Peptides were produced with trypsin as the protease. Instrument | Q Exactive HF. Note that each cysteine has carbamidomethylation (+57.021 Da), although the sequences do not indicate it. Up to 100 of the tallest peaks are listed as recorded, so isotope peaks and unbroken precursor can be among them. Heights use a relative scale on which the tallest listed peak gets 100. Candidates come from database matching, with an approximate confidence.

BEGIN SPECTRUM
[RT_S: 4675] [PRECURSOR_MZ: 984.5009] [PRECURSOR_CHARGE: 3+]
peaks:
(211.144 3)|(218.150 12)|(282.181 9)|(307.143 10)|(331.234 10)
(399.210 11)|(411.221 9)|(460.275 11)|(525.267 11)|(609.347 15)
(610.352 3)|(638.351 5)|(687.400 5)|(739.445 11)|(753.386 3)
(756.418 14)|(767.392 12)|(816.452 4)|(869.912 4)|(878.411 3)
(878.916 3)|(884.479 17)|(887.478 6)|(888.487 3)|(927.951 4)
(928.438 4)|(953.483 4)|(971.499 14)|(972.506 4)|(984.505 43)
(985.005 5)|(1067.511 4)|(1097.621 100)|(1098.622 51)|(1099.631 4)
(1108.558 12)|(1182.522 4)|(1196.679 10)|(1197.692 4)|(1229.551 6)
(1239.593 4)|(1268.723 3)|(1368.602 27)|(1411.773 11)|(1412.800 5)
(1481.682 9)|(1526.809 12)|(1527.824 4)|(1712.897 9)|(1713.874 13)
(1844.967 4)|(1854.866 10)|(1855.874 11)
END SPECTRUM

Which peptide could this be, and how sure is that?
1) AGRNPIFQSHMWDGSAVPLAENIEIAK, almost certain, 99%

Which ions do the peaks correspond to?
1097.621 y10, 1098.622 y10 M+1, 984.505 p+++, 884.479 b8, 609.347 b6, 756.418 b7, 971.499 b9, 1526.809 y15, 1108.558 b10, 218.150 y2, 460.275 y4, 1855.874 b17 M+1, 1411.773 y14, 399.210 b4, 525.267 internal-PLAEN, 1196.679 y11, 1854.866 b17, 331.234 y3, 282.181 internal-PLA, 411.221 internal-PLAE, 1712.897 y16, 887.478 y8, 687.400 y6, 638.351 internal-PLAENI, 972.506 b9 M+1, 1239.593 b11, 816.452 y7, 1527.824 y15 M+1, 953.483 b9-H2O, 1099.631 y10 M+2, 927.951 b17++, 1197.692 y11 M+1, 211.144 internal-PI, 888.487 y8 M+1, 878.411 b16++, 878.916 b16++ M+1, 610.352 b6 M+1
Another precursor seems to contribute: VMGSLLGEDAQDYIASSGR/2 at m/z 984.97, with 753.386 y7, 1067.511 y10, 1368.602 y13, 1481.682 y14